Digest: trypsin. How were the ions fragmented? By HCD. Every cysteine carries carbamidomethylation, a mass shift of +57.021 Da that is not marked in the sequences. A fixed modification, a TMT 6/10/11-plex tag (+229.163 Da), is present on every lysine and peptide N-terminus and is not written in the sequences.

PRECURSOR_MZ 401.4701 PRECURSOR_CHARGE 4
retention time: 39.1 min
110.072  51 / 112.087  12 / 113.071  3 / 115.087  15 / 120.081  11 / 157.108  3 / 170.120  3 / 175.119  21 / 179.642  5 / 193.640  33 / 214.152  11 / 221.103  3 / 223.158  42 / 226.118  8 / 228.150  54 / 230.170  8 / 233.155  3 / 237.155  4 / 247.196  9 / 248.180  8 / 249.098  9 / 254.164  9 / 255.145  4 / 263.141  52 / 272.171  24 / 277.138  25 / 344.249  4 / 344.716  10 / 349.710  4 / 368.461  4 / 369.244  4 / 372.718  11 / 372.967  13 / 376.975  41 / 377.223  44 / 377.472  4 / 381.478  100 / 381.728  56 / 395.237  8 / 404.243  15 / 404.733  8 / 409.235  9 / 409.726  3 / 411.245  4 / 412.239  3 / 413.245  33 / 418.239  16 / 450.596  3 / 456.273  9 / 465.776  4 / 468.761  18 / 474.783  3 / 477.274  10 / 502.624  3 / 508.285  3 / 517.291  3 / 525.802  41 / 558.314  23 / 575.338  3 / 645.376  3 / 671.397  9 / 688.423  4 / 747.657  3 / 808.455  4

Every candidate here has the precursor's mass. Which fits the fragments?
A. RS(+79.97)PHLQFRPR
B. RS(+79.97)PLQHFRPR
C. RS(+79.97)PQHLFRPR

Candidate C. Matches among the b and y ions: 7 for A, 7 for B and 10 for C.

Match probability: 99%
Assigned peaks:
175.119  y1
272.171  y2
575.338  y4
688.423  y5
344.716  y5^2+
413.245  y6^2+
477.274  y7^2+
525.802  y8^2+
193.640  b1^2+
277.138  b2^2+
157.108  y1-H2O
255.145  y2-NH3
411.245  y3-NH3
558.314  y4-NH3
671.397  y5-NH3
808.455  y6-NH3
404.733  y6-NH3^2+
468.761  y7-NH3^2+
517.291  y8-NH3^2+
228.150  b2-H3PO4^2+
409.235  b5-H3PO4^2+
465.776  b6-H3PO4^2+
376.975  prec-H3PO4^4+
226.118  internal-PQ
110.072  imm H
112.087  imm R-NH3
120.081  imm F
230.170  cleaved tag
377.223  prec-H3PO4^4+ isotope
377.472  prec-H3PO4^4+ 2nd isotope